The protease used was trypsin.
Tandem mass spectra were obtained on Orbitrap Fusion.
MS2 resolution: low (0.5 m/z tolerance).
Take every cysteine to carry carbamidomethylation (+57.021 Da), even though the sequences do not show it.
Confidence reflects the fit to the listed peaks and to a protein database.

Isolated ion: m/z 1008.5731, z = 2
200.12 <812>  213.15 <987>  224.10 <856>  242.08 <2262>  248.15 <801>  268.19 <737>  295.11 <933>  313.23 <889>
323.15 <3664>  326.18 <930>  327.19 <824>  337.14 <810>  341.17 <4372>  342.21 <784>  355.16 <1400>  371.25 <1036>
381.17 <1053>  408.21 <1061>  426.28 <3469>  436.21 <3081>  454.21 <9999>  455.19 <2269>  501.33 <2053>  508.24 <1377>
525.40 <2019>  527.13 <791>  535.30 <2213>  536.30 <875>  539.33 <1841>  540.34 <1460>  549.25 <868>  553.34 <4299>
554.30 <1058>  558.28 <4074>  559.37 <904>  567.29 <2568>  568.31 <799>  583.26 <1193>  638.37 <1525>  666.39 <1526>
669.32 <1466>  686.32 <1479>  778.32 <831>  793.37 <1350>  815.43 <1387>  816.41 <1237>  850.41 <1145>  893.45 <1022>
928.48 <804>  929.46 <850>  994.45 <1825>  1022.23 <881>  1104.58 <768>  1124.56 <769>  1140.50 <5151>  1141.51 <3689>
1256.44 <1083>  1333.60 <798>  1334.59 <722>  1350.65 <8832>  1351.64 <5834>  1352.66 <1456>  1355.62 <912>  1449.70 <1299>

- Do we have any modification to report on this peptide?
  No modification to report.

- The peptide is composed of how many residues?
  Residue count: 20.

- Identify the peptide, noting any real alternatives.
  IPGSVLVPLPDIEQGPGVTK
Assignment confidence: very strong

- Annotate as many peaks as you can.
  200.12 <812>[?]  213.15 <987>[?]  224.10 <856>[?]  242.08 <2262>[?]  248.15 <801>[y2]  268.19 <737>[b3]  295.11 <933>[?]  313.23 <889>[?]
323.15 <3664>[?]  326.18 <930>[?]  327.19 <824>[?]  337.14 <810>[b4-H2O]  341.17 <4372>[?]  342.21 <784>[?]  355.16 <1400>[b4]  371.25 <1036>[?]
381.17 <1053>[?]  408.21 <1061>[?]  426.28 <3469>[a5]  436.21 <3081>[b5-H2O]  454.21 <9999>[b5]  455.19 <2269>[b5 isotope]  501.33 <2053>[y5]  508.24 <1377>[?]
525.40 <2019>[?]  527.13 <791>[?]  535.30 <2213>[?]  536.30 <875>[?]  539.33 <1841>[a6]  540.34 <1460>[?]  549.25 <868>[b6-H2O]  553.34 <4299>[?]
554.30 <1058>[?]  558.28 <4074>[y6]  559.37 <904>[y6 isotope]  567.29 <2568>[b6]  568.31 <799>[b6 isotope]  583.26 <1193>[?]  638.37 <1525>[a7]  666.39 <1526>[b7]
669.32 <1466>[y7-NH3]  686.32 <1479>[y7]  778.32 <831>[?]  793.37 <1350>[?]  815.43 <1387>[y8]  816.41 <1237>[?]  850.41 <1145>[?]  893.45 <1022>[?]
928.48 <804>[y9]  929.46 <850>[?]  994.45 <1825>[?]  1022.23 <881>[?]  1104.58 <768>[?]  1124.56 <769>[?]  1140.50 <5151>[y11]  1141.51 <3689>[y11 isotope]
1256.44 <1083>[?]  1333.60 <798>[y13-NH3]  1334.59 <722>[y13-NH3 isotope]  1350.65 <8832>[y13]  1351.64 <5834>[y13 isotope]  1352.66 <1456>[?]  1355.62 <912>[?]  1449.70 <1299>[y14]

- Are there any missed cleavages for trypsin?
  Count: 0.

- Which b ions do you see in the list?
  b3, b4, b5, b6 and b7.

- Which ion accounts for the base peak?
  m/z 454.21 is b5: the first 5 residues (IPGSV), charge 1+.

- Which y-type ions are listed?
  y2, y5, y6, y7, y8, y9, y11, y13 and y14.